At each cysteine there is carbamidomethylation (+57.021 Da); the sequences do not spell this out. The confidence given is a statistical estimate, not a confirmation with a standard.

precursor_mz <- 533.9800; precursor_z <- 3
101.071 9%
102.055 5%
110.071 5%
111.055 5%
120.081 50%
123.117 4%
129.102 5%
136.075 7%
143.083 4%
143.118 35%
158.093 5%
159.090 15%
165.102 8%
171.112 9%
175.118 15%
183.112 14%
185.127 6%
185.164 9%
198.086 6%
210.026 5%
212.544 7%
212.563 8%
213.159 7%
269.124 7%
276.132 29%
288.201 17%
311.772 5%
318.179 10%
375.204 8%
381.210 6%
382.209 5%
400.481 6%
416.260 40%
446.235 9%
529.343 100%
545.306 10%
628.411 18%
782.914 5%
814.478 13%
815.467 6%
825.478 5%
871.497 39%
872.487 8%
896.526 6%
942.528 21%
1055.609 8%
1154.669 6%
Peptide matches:
  GLFQVLAGGT(fo)VLQLR (confidence 90%)
Monoisotopic mass: 1598.9144 Da
Mass error: +2.3 ppm
Bonds covered: 12 of 14
From protein: Complement C1q subcomponent subunit A (C1qa, P98086)
Position in protein: 196-210
Precursor neutral mass: 1598.918 Da
Residues whose order the peaks leave open: G1-L2, G9-T10
Annotation: 529.343 = y4; 120.081 = imm(F); 416.260 = y3; 871.497 = y8; 143.118 = a2; 276.132 = internal-FQ; 942.528 = y9; 628.411 = y5; 288.201 = y2; 175.118 = y1; 814.478 = y7; 545.306 = b5; 318.179 = b3; 171.112 = b2; 101.071 = imm(Q); 185.164 = internal-VL-CO; 446.235 = b4; 375.204 = internal-FQV; 872.487 = y8 iso1; 1055.609 = y10; 213.159 = internal-VL; 185.127 = internal-LA; 1154.669 = y11; 815.467 = y7 iso1; 158.093 = y1-NH3

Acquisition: The study's record names Mus musculus and Rattus norvegicus. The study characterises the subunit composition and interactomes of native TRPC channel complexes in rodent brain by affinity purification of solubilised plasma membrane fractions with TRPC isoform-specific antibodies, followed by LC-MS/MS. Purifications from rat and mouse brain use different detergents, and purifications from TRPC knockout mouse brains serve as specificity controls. The protease used was trypsin.